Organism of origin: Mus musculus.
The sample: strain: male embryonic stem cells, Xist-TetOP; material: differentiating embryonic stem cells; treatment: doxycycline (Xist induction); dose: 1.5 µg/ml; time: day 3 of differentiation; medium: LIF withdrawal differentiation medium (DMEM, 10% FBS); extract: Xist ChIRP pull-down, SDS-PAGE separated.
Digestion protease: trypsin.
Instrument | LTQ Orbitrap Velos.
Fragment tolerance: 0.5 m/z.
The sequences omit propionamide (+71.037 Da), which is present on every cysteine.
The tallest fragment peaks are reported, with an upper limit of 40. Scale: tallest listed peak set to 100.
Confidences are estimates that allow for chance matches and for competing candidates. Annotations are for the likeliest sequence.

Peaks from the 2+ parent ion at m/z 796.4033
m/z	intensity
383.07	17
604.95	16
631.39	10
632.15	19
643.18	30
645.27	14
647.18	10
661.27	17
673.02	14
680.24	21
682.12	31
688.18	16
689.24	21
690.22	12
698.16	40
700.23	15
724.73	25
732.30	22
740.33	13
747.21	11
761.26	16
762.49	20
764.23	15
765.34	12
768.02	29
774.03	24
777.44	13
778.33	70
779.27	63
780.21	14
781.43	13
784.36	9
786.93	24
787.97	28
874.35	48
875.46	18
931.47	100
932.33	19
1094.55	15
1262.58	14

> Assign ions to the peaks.
  383.07 y3
  680.24 y6
  777.44 y7
  874.35 y8
  931.47 y9
  1094.55 y10
  1262.58 y12
  768.02 y16^2+
  661.27 b8
  643.18 b8-H2O
  700.23 b9-H2O
  875.46 y8 13C
  932.33 y9 13C

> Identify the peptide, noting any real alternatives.
GSAGGPAYGPPPSLHAR
Probability: 0.99

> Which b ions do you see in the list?
b8.

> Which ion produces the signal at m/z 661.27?
m/z 661.27 = b8; the first 8 residues (GSAGGPAY), charge 1+.